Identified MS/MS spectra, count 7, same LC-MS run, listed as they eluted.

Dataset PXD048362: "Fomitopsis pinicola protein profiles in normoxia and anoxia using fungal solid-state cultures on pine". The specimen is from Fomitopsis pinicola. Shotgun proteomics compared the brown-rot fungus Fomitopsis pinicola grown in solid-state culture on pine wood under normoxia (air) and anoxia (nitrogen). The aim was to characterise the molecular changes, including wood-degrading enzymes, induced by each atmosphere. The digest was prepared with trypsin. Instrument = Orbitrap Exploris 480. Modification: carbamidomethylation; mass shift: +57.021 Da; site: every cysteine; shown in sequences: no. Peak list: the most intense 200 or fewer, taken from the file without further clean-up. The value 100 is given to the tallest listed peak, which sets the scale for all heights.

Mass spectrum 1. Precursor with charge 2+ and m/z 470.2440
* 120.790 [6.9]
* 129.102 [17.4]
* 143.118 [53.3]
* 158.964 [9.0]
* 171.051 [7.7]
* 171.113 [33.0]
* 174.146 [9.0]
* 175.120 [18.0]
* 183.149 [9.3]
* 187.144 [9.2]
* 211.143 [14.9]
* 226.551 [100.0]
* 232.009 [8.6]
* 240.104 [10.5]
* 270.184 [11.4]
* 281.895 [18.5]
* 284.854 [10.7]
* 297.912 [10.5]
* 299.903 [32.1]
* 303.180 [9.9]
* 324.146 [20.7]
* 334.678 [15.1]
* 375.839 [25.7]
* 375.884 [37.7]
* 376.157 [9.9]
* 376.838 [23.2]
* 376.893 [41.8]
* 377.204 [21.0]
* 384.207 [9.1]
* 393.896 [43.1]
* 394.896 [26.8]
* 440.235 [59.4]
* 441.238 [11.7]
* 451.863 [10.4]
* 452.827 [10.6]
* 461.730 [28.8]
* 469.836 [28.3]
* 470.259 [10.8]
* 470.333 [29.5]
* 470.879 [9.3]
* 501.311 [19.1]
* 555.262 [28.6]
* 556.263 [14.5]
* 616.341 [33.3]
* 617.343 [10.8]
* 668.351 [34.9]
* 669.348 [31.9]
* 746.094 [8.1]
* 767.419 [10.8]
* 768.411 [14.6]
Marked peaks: 175.120 y1 +R | 501.311 y5 | 616.341 y6 +D | 377.204 y7(2+) +H | 324.146 b2 +WH | 461.730 parent-NH3(2+) | 617.343 y6+i
Best hit: WHDAVVGR
Confidence in the match: fairly high, 95%
Could also be: none
Mods: none
Measured neutral mass: 938.473 Da
Another precursor seems to contribute: GLVLDHGAR (2+, m/z 469.26): 171.113 b2 | 303.180 y3 | 440.235 y4 | 555.262 y5 | 668.351 y6 | 767.419 y7

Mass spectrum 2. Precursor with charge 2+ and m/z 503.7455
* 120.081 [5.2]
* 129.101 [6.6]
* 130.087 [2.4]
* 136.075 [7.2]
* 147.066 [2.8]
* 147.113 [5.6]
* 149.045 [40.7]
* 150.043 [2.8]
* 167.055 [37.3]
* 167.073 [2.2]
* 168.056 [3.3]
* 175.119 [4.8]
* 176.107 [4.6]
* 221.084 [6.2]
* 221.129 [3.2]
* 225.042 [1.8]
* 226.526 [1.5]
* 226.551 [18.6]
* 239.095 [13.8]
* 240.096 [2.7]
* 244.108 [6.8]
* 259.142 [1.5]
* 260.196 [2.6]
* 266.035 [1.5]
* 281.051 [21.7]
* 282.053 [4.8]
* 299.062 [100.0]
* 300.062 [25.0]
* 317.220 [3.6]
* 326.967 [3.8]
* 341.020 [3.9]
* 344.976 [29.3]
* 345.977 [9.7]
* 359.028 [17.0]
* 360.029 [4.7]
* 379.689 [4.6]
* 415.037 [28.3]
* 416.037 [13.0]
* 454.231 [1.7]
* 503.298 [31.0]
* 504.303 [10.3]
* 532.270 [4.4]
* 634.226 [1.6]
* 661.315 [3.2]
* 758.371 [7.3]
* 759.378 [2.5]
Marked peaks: 175.119 y1 +R | 532.270 y4 +ELD | 661.315 y5 +E | 758.371 y6 +P | 379.689 y6(2+) | 221.129 a2 | 120.081 imm. F | 759.378 y6+i
Best hit: FTPEELDR
Confidence in the match: fairly high, 90%
Could also be: none
Mods: none
Measured neutral mass: 1005.476 Da

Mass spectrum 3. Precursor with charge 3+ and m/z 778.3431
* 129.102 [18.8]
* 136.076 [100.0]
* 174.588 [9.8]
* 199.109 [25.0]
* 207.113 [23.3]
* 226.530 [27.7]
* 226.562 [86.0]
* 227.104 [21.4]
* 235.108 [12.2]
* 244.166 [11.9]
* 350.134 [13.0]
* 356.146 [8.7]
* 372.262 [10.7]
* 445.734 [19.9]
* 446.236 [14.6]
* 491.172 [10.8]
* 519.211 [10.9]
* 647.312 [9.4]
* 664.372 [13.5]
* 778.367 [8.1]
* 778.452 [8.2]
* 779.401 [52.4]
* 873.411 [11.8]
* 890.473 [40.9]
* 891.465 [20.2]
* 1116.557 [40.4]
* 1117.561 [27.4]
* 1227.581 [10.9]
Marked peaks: 244.166 y2 +PK | 372.262 y3 +K | 664.372 y5 +EY | 890.473 y7 +PE | 445.734 y7(2+) | 1116.557 y9 +PE | 235.108 b2 +YA | 350.134 b3 +D | 129.102 y1-H2O | 1227.581 y10-H2O | 207.113 a2 | 199.109 int EP-CO | 227.104 int EP | 356.146 int EPE | 519.211 int PEEY | 136.076 imm. Y | 446.236 y7(2+)+i | 1117.561 y9+i
Best hit: YADMDETYVEPEPEEYKPK
Confidence in the match: fairly high, 90%
Could also be: none
Mods: none
Measured neutral mass: 2332.007 Da

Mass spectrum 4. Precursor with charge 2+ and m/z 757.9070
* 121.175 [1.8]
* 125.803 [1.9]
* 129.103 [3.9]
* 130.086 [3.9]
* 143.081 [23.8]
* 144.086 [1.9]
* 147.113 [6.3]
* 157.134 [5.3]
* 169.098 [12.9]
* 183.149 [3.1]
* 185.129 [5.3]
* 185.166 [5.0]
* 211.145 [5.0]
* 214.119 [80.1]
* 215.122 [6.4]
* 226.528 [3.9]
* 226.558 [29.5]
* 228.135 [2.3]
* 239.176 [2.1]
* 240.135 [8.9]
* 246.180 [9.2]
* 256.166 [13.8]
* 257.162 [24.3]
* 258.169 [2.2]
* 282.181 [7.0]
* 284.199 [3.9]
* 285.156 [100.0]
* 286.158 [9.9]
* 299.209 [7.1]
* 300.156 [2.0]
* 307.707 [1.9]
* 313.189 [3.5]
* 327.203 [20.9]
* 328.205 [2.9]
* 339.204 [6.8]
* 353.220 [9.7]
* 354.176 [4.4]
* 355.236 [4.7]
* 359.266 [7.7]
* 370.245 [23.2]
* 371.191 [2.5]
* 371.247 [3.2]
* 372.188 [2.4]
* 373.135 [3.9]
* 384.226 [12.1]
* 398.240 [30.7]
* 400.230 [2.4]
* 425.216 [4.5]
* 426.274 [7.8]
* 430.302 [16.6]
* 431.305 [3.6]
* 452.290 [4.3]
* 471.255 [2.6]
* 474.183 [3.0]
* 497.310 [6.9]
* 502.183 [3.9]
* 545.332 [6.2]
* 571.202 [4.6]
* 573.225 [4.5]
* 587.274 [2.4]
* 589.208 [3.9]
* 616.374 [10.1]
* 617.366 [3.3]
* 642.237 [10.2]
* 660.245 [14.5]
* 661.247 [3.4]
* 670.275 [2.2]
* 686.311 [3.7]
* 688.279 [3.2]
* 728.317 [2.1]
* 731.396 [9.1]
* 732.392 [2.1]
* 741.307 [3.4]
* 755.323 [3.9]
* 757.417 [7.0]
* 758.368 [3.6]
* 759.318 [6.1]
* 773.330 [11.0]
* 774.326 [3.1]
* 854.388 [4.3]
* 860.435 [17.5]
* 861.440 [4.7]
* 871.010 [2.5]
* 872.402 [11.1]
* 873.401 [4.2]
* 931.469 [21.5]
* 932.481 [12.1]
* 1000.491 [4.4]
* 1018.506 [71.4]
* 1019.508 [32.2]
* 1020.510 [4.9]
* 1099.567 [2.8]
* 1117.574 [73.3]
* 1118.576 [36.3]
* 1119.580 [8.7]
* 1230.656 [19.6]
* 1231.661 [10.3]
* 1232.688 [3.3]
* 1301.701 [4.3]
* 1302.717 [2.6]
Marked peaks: 147.113 y1 +K | 246.180 y2 +V | 359.266 y3 +I | 430.302 y4 +A | 545.332 y5 +D | 616.374 y6 +A | 731.396 y7 +D | 860.435 y8 +E | 931.469 y9 +A | 1018.506 y10 +S | 1117.574 y11 +V | 1230.656 y12 +I | 1301.701 y13 +A | 143.081 b2 +AA | 214.119 b3 +A | 285.156 b4 +A | 398.240 b5 +I | 497.310 b6 +V | 129.103 y1-H2O | 130.086 y1-NH3 | 1000.491 y10-H2O | 1099.567 y11-H2O | 257.162 a4 | 370.245 a5 | 157.134 int AI-CO | 185.129 int AI | 256.166 int AAI | 284.199 int AIV | 300.156 int DAI | 327.203 int AAAI | 355.236 int AAIV | 371.191 int ADAI | 373.135 int DADA | 144.086 b2+i | 215.122 b3+i | 286.158 b4+i | 328.205 int AAAI+i | 371.247 a5+i | 431.305 y4+i | 732.392 y7+i | 861.440 y8+i | 932.481 y9+i | 1019.508 y10+i | 1020.510 y10+2i | 1118.576 y11+i | 1119.580 y11+2i | 1231.661 y12+i
Best hit: AAAAIVSAEDADAIVK
Confidence in the match: high, 99%
Could also be: none
Mods: none
Measured neutral mass: 1513.799 Da

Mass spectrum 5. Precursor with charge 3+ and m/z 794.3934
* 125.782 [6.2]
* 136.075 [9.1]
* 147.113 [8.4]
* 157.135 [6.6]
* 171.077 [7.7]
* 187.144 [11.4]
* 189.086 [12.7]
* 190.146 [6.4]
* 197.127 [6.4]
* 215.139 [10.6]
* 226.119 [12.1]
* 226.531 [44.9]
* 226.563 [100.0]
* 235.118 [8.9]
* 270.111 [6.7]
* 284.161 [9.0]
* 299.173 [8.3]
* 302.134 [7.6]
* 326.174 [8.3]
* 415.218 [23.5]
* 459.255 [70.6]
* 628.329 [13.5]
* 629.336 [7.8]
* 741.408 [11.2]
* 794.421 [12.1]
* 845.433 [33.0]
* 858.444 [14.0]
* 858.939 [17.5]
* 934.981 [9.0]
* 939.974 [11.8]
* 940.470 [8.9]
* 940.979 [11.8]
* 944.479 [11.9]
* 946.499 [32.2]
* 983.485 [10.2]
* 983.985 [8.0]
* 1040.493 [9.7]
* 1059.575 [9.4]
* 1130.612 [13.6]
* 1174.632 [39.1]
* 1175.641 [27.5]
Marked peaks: 1174.632 y10 | 858.444 y15(2+) | 939.974 y16(2+) +Y | 983.485 y17(2+) +S | 1040.493 y18(2+) +N | 189.086 b2 +ST | 171.077 b2-H2O | 284.161 b3-H2O | 136.075 imm. Y | 858.939 y15(2+)+i | 940.470 y16(2+)+i | 940.979 y16(2+)+2i | 983.985 y17(2+)+i | 1175.641 y10+i
Best hit: STLNSYGYSPHPLAQYLGWAR
Confidence in the match: fairly high, 90%
Could also be: none
Mods: none
Measured neutral mass: 2380.158 Da

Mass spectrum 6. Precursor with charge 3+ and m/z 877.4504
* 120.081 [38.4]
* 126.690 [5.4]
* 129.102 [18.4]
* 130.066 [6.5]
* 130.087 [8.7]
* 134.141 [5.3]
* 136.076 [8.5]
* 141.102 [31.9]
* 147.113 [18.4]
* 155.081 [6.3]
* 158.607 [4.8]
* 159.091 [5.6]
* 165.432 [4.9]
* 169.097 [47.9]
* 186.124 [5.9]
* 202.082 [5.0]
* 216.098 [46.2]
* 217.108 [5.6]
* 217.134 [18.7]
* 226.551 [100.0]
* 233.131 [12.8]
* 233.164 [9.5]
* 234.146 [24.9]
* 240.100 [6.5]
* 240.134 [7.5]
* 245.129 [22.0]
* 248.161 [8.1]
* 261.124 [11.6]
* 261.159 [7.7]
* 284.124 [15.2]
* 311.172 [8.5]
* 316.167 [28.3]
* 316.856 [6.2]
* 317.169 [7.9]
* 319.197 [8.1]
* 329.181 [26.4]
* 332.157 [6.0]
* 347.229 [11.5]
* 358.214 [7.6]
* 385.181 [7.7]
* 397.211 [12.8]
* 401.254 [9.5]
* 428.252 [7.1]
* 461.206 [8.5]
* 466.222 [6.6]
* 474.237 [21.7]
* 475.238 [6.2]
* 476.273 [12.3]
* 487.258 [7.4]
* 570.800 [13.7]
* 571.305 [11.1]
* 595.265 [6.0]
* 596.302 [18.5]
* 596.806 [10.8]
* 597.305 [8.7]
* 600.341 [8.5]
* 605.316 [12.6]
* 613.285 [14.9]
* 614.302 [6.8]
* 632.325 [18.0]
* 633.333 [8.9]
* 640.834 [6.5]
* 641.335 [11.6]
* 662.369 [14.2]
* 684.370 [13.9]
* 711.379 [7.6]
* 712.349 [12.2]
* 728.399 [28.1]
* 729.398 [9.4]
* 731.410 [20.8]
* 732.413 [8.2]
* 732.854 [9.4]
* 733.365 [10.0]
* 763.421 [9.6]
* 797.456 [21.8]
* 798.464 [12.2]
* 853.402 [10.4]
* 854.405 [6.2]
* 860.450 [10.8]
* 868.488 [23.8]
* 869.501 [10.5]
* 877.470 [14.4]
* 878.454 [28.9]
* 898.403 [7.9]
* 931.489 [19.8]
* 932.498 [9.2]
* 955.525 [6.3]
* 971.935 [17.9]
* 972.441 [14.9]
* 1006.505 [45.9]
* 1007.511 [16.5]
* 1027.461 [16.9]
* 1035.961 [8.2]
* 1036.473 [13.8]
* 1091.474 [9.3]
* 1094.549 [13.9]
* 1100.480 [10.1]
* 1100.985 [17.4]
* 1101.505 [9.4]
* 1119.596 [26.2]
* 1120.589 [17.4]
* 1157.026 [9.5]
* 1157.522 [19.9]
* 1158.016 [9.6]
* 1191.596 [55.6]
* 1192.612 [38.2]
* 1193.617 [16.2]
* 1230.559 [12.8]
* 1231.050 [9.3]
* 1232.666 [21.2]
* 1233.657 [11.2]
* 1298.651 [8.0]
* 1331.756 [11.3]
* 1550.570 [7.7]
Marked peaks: 147.113 y1 +K | 234.146 y2 +S | 347.229 y3 +L | 731.410 y6 +PTW | 860.450 y7 +E | 931.489 y8 +A | 1094.549 y9 +Y | 1191.596 y10 +P | 596.302 y10(2+) | 216.098 b2 +SQ | 329.181 b3 +I | 428.252 b4 +V | 728.399 b7 +SNV | 129.102 y1-H2O | 130.087 y1-NH3 | 311.172 b3-H2O | 711.379 b7-NH3 | 284.124 int PGE | 397.211 int PGEL | 461.206 int PYAE | 613.285 int PGELSE | 136.076 imm. Y | 159.091 imm. W | 596.806 y10(2+)+i | 597.305 y10(2+)+2i | 729.398 b7+i | 732.413 y6+i | 932.498 y8+i
Best hit: SQIVSNVPGELSEVPYAEPTWLSK
Confidence in the match: high, 99%
Could also be: none
Mods: none
Measured neutral mass: 2629.329 Da

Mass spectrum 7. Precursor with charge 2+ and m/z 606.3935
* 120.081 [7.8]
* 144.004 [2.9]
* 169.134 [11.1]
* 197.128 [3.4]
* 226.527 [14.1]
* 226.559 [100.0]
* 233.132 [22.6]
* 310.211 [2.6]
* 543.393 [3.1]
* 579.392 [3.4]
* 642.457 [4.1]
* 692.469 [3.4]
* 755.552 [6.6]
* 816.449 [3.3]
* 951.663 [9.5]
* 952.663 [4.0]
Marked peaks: 543.393 y5 | 642.457 y6 +V | 755.552 y7 +L | 951.663 y9 +PV | 197.128 b2-CH4SO | 233.132 a2 | 310.211 int LPV | 952.663 y9+i
Best hit: M[+15.9949]LPVLVLGLLK
Confidence in the match: fairly high, 90%
Could also be: none
Mods: oxidation on M1
Measured neutral mass: 1210.772 Da